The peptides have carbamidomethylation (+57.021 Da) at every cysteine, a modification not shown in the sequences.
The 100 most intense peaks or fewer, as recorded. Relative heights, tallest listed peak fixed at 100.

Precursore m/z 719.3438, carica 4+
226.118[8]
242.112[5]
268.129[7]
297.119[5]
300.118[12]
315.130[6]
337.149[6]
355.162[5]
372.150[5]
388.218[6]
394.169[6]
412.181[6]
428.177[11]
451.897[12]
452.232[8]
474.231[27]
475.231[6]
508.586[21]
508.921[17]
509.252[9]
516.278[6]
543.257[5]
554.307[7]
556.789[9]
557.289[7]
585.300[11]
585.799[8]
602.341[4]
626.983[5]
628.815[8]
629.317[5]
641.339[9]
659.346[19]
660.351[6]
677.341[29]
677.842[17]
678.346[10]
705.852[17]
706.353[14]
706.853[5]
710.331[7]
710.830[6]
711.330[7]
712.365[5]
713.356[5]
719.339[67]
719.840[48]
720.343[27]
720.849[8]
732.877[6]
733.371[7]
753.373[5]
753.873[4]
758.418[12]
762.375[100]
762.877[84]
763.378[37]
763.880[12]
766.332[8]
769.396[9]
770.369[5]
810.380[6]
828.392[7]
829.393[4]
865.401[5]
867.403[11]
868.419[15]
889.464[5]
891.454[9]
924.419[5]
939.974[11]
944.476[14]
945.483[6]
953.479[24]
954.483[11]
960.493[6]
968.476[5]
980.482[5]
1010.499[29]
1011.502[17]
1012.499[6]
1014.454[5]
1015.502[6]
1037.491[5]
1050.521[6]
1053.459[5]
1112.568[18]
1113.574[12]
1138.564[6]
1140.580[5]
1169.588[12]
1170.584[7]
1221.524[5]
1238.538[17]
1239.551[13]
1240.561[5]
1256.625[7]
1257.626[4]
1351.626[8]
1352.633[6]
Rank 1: GEQGPP(ox)GPP(ox)GFQGLP(ox)GPSGPAGEVGKP(ox)GER
Probability: 50%
Runners-up: GEQGP(ox)PGPP(ox)GFQGLP(ox)GPSGPAGEVGKP(ox)GER [15%]; something unlisted [35%]
Too few site-determining ions to place the modification firmly.
Observed mass: 2873.346 Da
Peak annotations, assuming the first: 762.375 = y16^2, 762.877 = y16^2 13C, 763.378 = y16^2 13C2, 677.341 = y14^2, 474.231 = y4, 508.586 = y16^3, 659.346 = y6, 1112.568 = y11, 705.852 = y15^2, 1238.538 = b13, 508.921 = y16^3 13C, 677.842 = y14^2 13C, 944.476 = y9, 706.353 = y15^2 13C, 1239.551 = b13 13C, 758.418 = y7, 763.880 = y16^2 13C3, 1169.588 = y12, 451.897 = y14^3, 1113.574 = y11 13C, 300.118 = internal P(ox)GE, 585.300 = y12^2, 678.346 = y14^2 13C2, 509.252 = y16^3 13C2, 641.339 = y6-H2O, 556.789 = y11^2, 1351.626 = b14, 452.232 = y14^3 13C, 585.799 = y12^2 13C, 628.815 = y13^2, 226.118 = internal GPA, 268.129 = internal GPP(ox), 557.289 = y11^2 13C, 1256.625 = y13, 1170.584 = y12 13C, 660.351 = y6 13C, 412.181 = internal EQGP, 1138.564 = y24-NH3^2, 945.483 = y9 13C, 475.231 = y4 13C, 315.130 = b3, 1352.633 = b14 13C, 753.373 = y16-H2O^2, 355.162 = internal P(ox)GPS, 1053.459 = b11, 1240.561 = b13 13C2, 629.317 = y13^2 13C, 372.150 = b4, 706.853 = y15^2 13C2, 242.112 = internal GPS, 1221.524 = b13-NH3, 297.119 = b3-H2O, 543.257 = internal PP(ox)GFQ, 753.873 = y16-H2O^2 13C, 1257.626 = y13 13C

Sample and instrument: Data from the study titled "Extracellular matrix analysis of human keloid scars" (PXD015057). Origin (species): Homo sapiens. For digestion, trypsin was used. The instrument used was Q Exactive.